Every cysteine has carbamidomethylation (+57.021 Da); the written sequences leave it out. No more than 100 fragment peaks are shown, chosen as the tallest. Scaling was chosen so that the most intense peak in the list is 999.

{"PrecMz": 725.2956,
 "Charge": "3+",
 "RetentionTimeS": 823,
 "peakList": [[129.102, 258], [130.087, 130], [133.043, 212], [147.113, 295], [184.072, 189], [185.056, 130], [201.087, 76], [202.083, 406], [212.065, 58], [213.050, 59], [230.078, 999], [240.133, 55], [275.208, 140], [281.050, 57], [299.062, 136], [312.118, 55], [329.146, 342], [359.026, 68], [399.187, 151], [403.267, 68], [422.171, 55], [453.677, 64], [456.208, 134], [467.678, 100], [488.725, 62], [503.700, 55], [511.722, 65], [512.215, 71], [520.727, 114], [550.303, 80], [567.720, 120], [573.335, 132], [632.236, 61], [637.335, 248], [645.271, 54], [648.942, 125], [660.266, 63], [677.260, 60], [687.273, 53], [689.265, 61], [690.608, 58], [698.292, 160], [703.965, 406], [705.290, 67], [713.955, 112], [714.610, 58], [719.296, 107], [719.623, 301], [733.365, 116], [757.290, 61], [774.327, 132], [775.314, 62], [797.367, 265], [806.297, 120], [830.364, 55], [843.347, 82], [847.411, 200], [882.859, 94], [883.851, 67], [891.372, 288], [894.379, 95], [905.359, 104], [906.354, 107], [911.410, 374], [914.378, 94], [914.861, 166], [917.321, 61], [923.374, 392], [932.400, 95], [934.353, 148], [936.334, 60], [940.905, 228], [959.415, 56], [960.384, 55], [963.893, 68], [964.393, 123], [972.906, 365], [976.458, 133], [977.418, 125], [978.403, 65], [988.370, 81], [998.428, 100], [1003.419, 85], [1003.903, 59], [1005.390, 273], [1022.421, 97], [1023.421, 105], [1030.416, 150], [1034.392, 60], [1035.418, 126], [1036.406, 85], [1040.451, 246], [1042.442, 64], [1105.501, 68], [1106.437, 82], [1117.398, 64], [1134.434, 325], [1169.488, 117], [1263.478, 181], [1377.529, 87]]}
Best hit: NDVCRECAEENCSM(ox)QKK
How sure: 0.99
Molecular formula: C81H136N28O34S4
Calculated mass: 2172.8657 Da
Mass error: -0.3 ppm
Matched intensity: 76%
Bonds covered: 14 of 16
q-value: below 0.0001
Protein match: Complement C3 (LOC127354389, A0A8C4HN87)
Position in protein: 1479-1495
Protein's organism: Dicentrarchus labrax
Neutral mass: 2172.865 Da
Order not fixed by the main ion series: C4-E6
Identified fragments: y1 (147.11), y2 (275.21), y3 (403.27), y4 (550.30), y5 (637.34), y6 (797.37), y6^2 (399.19), y7 (911.41), y7^2 (456.21), y8 (1040.45), y8^2 (520.73), y9 (1169.49), y14^2 (923.37), y15^2 (972.91), y15^3 (648.94), y16^2 (1030.42), b2 (230.08), b3 (329.15), b6 (774.33), b7 (934.35), b7^2 (467.68), b8 (1005.39), b9 (1134.43), b9^2 (567.72), b10 (1263.48), b10^2 (632.24), b11 (1377.53), b11^2 (689.27), y1-H2O (129.10), y1-NH3 (130.09), y5-CH4SO (573.34), y6-CH4SO (733.37), y7-CH4SO (847.41), y7-NH3 (894.38), y8-CH4SO (976.46), y8-NH3 (1023.42), y8-H2O^2 (511.72), y8-NH3^2 (512.22), y9-CH4SO (1105.50), y14-CH4SO^2 (891.37), y14-NH3^2 (914.86), y15-CH4SO^2 (940.91), y15-H2O^2 (963.89), y15-NH3^2 (964.39), y16-CH4SO^2 (998.43), b2-H2O (212.07), b2-NH3 (213.05), b3-NH3 (312.12), b6-NH3 (757.29), b7-NH3 (917.32), b8-NH3 (988.37), b9-NH3 (1117.40), a2 (202.08), a7 (906.35), a9 (1106.44), prec-CH4SO^3 (703.97), prec-H2O^3 (719.30), prec-NH3^3 (719.62), int. AE (201.09), imm(C(cam)) (133.04)

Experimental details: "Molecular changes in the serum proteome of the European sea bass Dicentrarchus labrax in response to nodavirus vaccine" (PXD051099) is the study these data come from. This one is from Dicentrarchus labrax. Recorded for this sample: material: blood serum. Digestion was done with trypsin. Analysis was carried out on Orbitrap Exploris 480.